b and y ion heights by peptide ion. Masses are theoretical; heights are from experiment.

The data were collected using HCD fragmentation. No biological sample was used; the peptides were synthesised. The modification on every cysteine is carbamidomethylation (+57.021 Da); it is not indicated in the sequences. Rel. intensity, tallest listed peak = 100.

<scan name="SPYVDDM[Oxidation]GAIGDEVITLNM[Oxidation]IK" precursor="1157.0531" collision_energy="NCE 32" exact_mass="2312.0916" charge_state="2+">
<MZ>348.1554 1248.6504 735.4069 521.2752 447.2238 848.4910 185.0921 1361.7345 562.2507 677.2777 952.3717 407.2323 634.3593 1076.6021 1489.7931 1065.4557 824.3131 147.1128 260.1969 1191.6289 1432.7716 881.3345 947.5594</MZ>
<abundance>100 74 57 44 36 32 31 27 24 24 22 21 19 19 17 15 13 6 6 6 6 5 4</abundance>
<ann>"b3" "y11" "y6" "y4" "b4" "y7" "b2" "y12" "b5" "b6" "b9" "y3" "y5" "y9" "y14" "b10" "b7" "y1" "y2" "y10" "y13" "b8" "y8"</ann>
</scan>

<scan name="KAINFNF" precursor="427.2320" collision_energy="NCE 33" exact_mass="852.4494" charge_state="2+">
<MZ>166.0863 313.2234 574.3348 427.2664 200.1394 280.1292 688.3777 654.3246</MZ>
<abundance>100 68 53 50 27 13 13 8</abundance>
<ann>"y1" "b3" "b5" "b4" "b2" "y2" "b6" "y5"</ann>
</scan>

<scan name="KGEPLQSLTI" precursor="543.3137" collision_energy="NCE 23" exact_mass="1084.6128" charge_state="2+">
<MZ>233.1496 853.4778 477.7664 954.5255 132.1019 653.3617 740.3937 525.3031 315.1663 427.2425 771.4611 370.7005 433.2657 346.2336 561.3243 327.1845 412.2191</MZ>
<abundance>100 100 88 59 41 26 20 17 15 11 10 7 7 3 3 2 1</abundance>
<ann>"y2" "b8" "b9++" "b9" "y1" "b6" "b7" "b5" "b3" "b8++" "y7" "b7++" "y4" "y3" "y5" "b6++" "b4"</ann>
</scan>

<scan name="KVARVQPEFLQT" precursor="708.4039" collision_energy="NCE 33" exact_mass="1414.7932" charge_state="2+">
<MZ>528.3035 682.4359 454.7693 584.8455 908.5312 1168.6837 1055.5996 248.1241 648.8748 120.0655 554.3773 734.3719 341.7216 361.2082 390.2480 228.1707 1188.6372 1287.7056 299.2078 508.2766 779.4886</MZ>
<abundance>100 87 63 49 49 49 46 44 26 20 9 9 8 6 6 5 5 3 2 2 2</abundance>
<ann>"b9++" "b6" "b8++" "b10++" "b8" "b10" "b9" "y2" "b11++" "y1" "b5" "y6" "b6++" "y3" "b7++" "b2" "y10" "y11" "b3" "y4" "b7"</ann>
</scan>

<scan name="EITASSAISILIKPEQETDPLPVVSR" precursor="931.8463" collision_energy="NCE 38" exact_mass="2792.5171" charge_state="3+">
<MZ>767.4774 1466.7485 557.3406 175.1190 243.1339 344.1816 983.5520 262.1510 361.2194 797.9254 882.5043 1240.6532 1594.8435 1112.5946 1369.6958 1707.9276 415.2187 460.2878 660.3199 1821.0116</MZ>
<abundance>100 22 15 10 10 5 5 4 3 3 3 3 3 2 2 2 1 1 1 1</abundance>
<ann>"y7" "y13" "y5" "y1" "b2" "b3" "y9" "y2" "y3" "y14++" "y8" "y11" "y14" "y10" "y12" "y15" "b4" "y4" "b7" "y16"</ann>
</scan>

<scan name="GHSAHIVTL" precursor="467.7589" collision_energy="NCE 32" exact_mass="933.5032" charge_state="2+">
<MZ>490.2157 233.1496 302.1535 603.2997 195.0876 245.6115 351.6877 132.1019 702.3682 353.1568 282.1197 402.2116 332.2180 740.4301</MZ>
<abundance>100 39 34 34 20 20 12 9 9 7 4 4 2 1</abundance>
<ann>"b5" "y2" "b6++" "b6" "b2" "b5++" "b7++" "y1" "b7" "b4" "b3" "b8++" "y3" "y7"</ann>
</scan>

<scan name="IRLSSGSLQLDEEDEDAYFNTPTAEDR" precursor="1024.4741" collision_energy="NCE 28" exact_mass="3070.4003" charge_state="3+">
<MZ>688.3260 1050.4851 903.4166 942.5367 1213.5483 789.3737 1170.6477 1055.6207 175.1190 814.4781 701.3940 1284.5854 1399.6124 894.4183 290.1459 1299.6903 419.1885 1787.8293 344.6667 591.2733 1428.7329 270.1924 490.2256 585.8275 929.9369 1543.7599 772.3835 1643.6820 470.3085 614.3621 1858.8665 351.2007 471.7720 714.8701 1528.6550</MZ>
<abundance>100 76 61 36 35 30 25 24 23 21 15 14 14 13 10 10 8 8 7 7 7 6 6 6 6 6 5 5 4 4 4 3 3 3 3</abundance>
<ann>"y6" "y9" "y8" "b9" "y10" "y7" "b11" "b10" "y1" "b8" "b7" "y11" "y12" "b16++" "y2" "b12" "y3" "b16" "y6++" "y5" "b13" "b2" "y4" "b11++" "b17++" "b14" "b14++" "y14" "b4" "b6" "b17" "b7++" "b9++" "b13++" "y13"</ann>
</scan>

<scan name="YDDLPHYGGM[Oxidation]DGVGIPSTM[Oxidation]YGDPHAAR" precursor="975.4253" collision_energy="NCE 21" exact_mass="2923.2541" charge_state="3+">
<MZ>659.7959 1318.5845 803.8458 1606.6842 747.3037 551.3049 744.8486 1187.4856 1209.5337 1236.0120 1436.5787 1493.6002 718.7930 822.8936 1010.9462 175.1190 394.1245 716.3379 723.3533 886.4166 904.3835 1019.9297 1033.4520 1101.4613 1221.5317 1280.4888 276.1561 507.2086 567.7535 1134.4996 1161.0073 317.1932 669.2588 852.3721 895.8881 946.4120 1092.4779 1304.5414 1375.5785 1488.6899</MZ>
<abundance>100 58 37 32 26 23 10 10 8 7 7 7 6 6 6 4 4 4 4 4 4 4 4 4 4 4 3 3 3 3 3 2 2 2 2 2 2 2 2 2</abundance>
<ann>"y12++" "y12" "b15++" "b15" "b14++" "y5" "y14++" "b22++" "y23++" "b23++" "b13" "b14" "b13++" "y16++" "y20++" "y1" "b3" "y13++" "y7" "y8" "b7" "b19++" "y9" "b20++" "y11" "b11" "y5++" "b4" "y10++" "y10" "y22++" "y3" "b12++" "b16++" "b17++" "b18++" "y21++" "b24++" "b26++" "y14"</ann>
</scan>

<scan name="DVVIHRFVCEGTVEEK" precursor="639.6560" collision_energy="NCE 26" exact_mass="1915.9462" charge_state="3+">
<MZ>802.3985 745.8564 851.9327 215.1026 314.1711 821.4063 677.3270 276.1554 951.4088 483.7796 885.9276 662.3356 707.3508 147.1128 628.3162 791.3781 434.2454 563.7949 564.3140 405.1980 427.2551 756.8850 360.7112 476.2080 966.5519 656.8270 720.4152 1050.4772 1197.5457</MZ>
<abundance>100 98 90 46 35 26 23 21 13 11 10 9 9 8 8 7 6 6 6 4 4 4 3 3 3 2 2 2 2</abundance>
<ann>"y13++" "y12++" "y14++" "b2" "b3" "b14++" "y11++" "y2" "y8" "b8++" "b15++" "y6" "b12++" "y1" "b10++" "y7" "b7++" "b9++" "b5" "y3" "b4" "b13++" "b6++" "y8++" "b8" "b11++" "b6" "y9" "y10"</ann>
</scan>

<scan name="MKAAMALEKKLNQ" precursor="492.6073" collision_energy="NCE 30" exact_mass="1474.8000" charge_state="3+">
<MZ>608.8395 672.8870 147.0764 573.3210 759.4359 604.2946 537.8024 630.3933 260.1427 472.2822 872.5200 665.3727 502.2984 331.1798 943.5571 436.7636 261.1194 402.2169 533.2574 717.3786 315.7003 551.8092 1074.5975</MZ>
<abundance>100 44 19 17 15 14 12 12 11 10 10 8 7 6 6 5 4 3 3 3 2 2 2</abundance>
<ann>"y11++" "y12++" "y1" "y10++" "y6" "b6" "y9++" "y5" "b2" "y8++" "y7" "b12++" "y4" "b3" "y8" "y7++" "y2" "b4" "b5" "b7" "y5++" "b10++" "y9"</ann>
</scan>

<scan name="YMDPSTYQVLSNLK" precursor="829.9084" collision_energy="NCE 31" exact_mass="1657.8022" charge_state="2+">
<MZ>1249.6787 625.3430 410.1380 1364.7056 964.5462 574.3559 461.2718 801.4828 1152.6259 673.4243 1065.5939 295.1111 682.8564 374.2398 147.1128 260.1969 695.2705 1495.7461 507.1908 594.2228 986.3924 1085.4608</MZ>
<abundance>100 73 49 49 46 44 43 37 35 33 33 30 12 11 8 8 4 4 2 2 2 2</abundance>
<ann>"y11" "y11++" "b3" "y12" "y8" "y5" "y4" "y7" "y10" "y6" "y9" "b2" "y12++" "y3" "y1" "y2" "b6" "y13" "b4" "b5" "b8" "b9"</ann>
</scan>